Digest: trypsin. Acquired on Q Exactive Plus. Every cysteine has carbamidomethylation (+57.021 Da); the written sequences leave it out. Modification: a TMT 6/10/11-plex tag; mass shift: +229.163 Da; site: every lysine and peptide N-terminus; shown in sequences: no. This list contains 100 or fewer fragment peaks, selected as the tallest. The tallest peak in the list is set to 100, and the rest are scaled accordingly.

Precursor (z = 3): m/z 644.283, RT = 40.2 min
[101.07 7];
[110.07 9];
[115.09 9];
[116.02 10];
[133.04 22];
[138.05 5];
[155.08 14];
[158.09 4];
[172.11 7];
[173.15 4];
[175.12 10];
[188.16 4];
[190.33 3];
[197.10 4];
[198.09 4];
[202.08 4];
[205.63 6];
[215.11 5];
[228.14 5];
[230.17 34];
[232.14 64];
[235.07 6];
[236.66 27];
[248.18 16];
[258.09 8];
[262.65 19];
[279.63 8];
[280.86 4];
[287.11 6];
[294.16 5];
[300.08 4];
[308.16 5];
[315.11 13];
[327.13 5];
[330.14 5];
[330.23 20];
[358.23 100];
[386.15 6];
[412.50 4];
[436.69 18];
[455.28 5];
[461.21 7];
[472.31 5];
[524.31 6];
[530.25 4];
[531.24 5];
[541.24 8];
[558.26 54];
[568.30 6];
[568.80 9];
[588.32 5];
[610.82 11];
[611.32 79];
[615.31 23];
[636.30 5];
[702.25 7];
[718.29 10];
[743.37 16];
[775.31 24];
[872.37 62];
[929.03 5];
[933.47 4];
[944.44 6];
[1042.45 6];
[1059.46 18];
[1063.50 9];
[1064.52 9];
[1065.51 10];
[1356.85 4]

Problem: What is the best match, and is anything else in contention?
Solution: QPCQSNDPGCPNDGR
Probability: 0.99
Close rivals: none found

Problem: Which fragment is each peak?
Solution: 101.07 = imm. Q, 133.04 = imm. C(cam), 155.08 = int PG, 158.09 = y1-NH3, 175.12 = y1, 202.08 = int SN, 215.11 = y2-NH3, 230.17 = intact tag, 232.14 = y2, 258.09 = int PC, 279.63 = y5++, 315.11 = int PGC, 327.13 = int NDP, 330.14 = y3-NH3, 330.23 = a1, 358.23 = b1, 386.15 = int PCQ, 436.69 = y8++, 455.28 = b2, 461.21 = y4, 541.24 = y5-NH3, 558.26 = y5, 615.31 = b3, 702.25 = int PCQSND, 718.29 = y6, 743.37 = b4, 775.31 = y7, 872.37 = y8, 944.44 = b6, 1042.45 = b7-NH3, 1059.46 = b7

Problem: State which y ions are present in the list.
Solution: y1, y2, y4, y5, y6, y7 and y8.

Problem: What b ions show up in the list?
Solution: b1, b2, b3, b4, b6 and b7.

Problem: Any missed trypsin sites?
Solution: No, none.